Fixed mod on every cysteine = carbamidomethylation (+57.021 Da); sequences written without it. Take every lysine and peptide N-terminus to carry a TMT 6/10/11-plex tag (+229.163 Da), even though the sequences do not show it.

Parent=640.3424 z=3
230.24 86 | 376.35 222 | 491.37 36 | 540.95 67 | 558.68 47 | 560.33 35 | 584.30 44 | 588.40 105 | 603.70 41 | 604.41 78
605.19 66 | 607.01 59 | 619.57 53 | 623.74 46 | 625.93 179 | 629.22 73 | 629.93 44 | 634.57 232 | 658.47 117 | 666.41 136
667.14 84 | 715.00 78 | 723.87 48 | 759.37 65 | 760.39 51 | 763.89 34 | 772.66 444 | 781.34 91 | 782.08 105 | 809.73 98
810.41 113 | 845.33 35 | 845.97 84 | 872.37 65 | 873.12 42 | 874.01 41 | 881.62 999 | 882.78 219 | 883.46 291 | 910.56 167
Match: no reliable match
Neutral mass: 1918.005 Da

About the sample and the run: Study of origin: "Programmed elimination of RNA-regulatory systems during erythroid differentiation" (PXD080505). The study covers Homo sapiens and Mus musculus. Sample details: material: sorted blood reticulocytes; method: TMT multiplexed, SPS-MS3 with FAIMS; fraction: BPRP fraction 01. Digestion: trypsin. Fragmentation type: CID. Fragment tolerance: 0.5 m/z.